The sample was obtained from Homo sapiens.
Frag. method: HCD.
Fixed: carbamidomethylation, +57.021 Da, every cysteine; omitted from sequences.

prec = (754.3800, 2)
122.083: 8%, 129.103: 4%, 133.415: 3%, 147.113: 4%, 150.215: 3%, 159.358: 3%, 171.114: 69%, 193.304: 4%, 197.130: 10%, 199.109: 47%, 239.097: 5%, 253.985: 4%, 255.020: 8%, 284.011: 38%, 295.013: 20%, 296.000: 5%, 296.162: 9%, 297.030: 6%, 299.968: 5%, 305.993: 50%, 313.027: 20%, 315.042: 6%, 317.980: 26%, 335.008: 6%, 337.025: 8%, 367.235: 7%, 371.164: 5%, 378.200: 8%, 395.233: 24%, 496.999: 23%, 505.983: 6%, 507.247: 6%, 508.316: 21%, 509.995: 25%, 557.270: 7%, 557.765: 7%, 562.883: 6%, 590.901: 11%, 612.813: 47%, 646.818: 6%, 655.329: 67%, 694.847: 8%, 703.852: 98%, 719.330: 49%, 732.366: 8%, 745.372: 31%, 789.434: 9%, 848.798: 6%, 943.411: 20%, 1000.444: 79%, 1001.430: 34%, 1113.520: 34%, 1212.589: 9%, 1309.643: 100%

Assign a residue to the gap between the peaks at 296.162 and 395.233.
The gap comes to 99.071. The residue that fits is valine (V), residue mass 99.068.

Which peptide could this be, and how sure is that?
TPPVIGSHPDESGSK (firm)

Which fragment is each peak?
y1-H2O (129.103) | y1 (147.113) | a2 (171.114) | internal-PV (197.130) | b2 (199.109) | b3 (296.162) | a4 (367.235) | y4 (378.200) | b4 (395.233) | y5 (507.247) | b5 (508.316) | y11++ (557.270) | y13-NH3++ (646.818) | y13++ (655.329) | y14-H2O++ (694.847) | y14++ (703.852) | y7 (719.330) | p-H2O++ (745.372) | b8 (789.434) | y9 (943.411) | y10 (1000.444) | y11 (1113.520) | y12 (1212.589) | y13 (1309.643)

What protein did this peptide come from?
DNA polymerase epsilon subunit 2 (POLE2, P56282), residues 148 to 162.